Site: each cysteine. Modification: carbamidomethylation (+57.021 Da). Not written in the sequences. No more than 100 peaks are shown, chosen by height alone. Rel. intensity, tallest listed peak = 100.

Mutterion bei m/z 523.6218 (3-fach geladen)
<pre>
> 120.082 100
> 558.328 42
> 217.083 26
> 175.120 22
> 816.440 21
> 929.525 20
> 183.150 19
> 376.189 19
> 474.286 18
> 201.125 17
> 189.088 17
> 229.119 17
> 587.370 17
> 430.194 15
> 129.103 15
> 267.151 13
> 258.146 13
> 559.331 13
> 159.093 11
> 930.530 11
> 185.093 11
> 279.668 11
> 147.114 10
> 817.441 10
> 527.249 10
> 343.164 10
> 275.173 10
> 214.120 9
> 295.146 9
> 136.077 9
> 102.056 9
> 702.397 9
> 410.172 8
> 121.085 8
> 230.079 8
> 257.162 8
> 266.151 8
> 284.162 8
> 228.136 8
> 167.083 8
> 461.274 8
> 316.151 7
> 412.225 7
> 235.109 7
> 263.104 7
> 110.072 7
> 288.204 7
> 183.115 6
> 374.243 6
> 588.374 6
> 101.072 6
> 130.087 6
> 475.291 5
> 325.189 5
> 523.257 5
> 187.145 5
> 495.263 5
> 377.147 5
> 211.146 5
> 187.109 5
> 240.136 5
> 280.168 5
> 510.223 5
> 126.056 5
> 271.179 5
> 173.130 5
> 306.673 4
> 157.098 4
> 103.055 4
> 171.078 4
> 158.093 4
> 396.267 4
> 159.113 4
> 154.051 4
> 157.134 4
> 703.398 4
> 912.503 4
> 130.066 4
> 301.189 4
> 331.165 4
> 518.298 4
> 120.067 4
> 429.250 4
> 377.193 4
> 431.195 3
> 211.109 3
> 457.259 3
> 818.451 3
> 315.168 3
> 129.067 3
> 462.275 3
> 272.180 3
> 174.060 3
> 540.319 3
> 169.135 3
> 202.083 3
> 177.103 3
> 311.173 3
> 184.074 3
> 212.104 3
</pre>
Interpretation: SEVNPIINDLWLR
Probability correct: 99%
Could also be: none found
Precursor mass error: +4.9 ppm; Intensity explained: 32%; Species: Candida albicans; Observed mass: 1567.844 Da; Stretches of unproven order: S1-E2
Identified fragments:
217.083 b_2
175.120 y_1
816.440 y_6
929.525 y_7
474.286 y_3
189.088 a_2
587.370 y_4
430.194 b_4
159.093 imm(W)
930.530 y_7 isotope
817.441 y_6 isotope
527.249 b_5
343.164 int(EVN)
102.056 imm(E)
702.397 y_5
316.151 b_3
288.204 y_2
588.374 y_4 isotope
475.291 y_3 isotope
325.189 int(NPI)
510.223 b_5-NH3
271.179 y_2-NH3
158.093 y_1-NH3
703.398 y_5 isotope
912.503 y_7-NH3
431.195 b_4 isotope
457.259 y_3-NH3
818.451 y_6 2nd isotope
311.173 int(VNP)

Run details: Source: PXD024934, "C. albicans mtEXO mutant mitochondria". Sample origin: Candida albicans. Recorded for this sample: material: isolated mitochondria; extract: FASP trypsin digest. Proteins were subjected to digestion with trypsin. Setup: LTQ Orbitrap Elite, HCD.